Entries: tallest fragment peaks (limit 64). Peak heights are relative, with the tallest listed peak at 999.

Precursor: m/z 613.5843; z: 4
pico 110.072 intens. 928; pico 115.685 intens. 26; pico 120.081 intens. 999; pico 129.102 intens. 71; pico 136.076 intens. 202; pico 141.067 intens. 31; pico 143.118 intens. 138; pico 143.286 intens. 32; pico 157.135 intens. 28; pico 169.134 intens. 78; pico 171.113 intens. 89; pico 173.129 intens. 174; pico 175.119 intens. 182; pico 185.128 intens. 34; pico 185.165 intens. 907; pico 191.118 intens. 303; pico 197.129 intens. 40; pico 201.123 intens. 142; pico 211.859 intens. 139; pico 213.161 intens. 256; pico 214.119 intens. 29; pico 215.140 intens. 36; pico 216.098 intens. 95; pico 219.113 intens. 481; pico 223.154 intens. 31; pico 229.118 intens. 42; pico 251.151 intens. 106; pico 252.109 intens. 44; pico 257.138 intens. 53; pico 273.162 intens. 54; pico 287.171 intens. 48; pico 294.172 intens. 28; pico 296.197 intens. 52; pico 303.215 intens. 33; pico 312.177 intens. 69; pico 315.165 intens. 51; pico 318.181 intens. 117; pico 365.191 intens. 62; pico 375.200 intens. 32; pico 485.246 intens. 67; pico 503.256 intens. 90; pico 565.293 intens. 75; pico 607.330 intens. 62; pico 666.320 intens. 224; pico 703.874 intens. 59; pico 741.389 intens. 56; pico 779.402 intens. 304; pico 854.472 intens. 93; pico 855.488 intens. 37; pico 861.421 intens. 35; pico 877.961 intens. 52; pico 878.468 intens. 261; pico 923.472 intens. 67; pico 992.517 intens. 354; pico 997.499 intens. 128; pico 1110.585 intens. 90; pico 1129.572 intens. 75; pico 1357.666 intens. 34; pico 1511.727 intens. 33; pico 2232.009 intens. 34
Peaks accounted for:
  175.119 y1
  375.200 y3
  503.256 y4
  666.320 y5
  779.402 y6
  878.468 y7
  992.517 y8
  1129.572 y9
  565.293 y9 2+
  1357.666 y11
  877.961 y15 2+
  213.161 b2
  485.246 y4-H2O
  185.165 a2
  143.118 internal GI-CO
  171.113 internal GI
  173.129 internal LS-CO
  201.123 internal LS
  214.119 internal NV
  223.154 internal LH-CO
  229.118 internal ID
  251.151 internal LH
  252.109 internal HN
  365.191 internal LHN
  110.072 H immonium
  120.081 F immonium
  136.076 Y immonium
ID: VLSLFHGINIDLHNVIYQAER (99%)
Modified residues: none
Calculated monoisotopic mass: 2450.3070 Da
Error: +0.4 ppm
Intensity explained: 69%
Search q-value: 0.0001
Protein: SPbeta prophage-derived pesticidal crystal protein-like YokG (yokG, O32000)
Neutral mass: 2450.308 Da
Order not fixed by the main ion series: V1-L2, S3-H6, G7-I10, D11-L12, A19-E20

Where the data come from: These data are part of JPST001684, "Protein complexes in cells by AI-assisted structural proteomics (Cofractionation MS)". Species of origin: Bacillus subtilis subsp. subtilis str. 168. Sample details: strain: 168. The proteins were cleaved with trypsin. What were the spectra measured on? Q Exactive.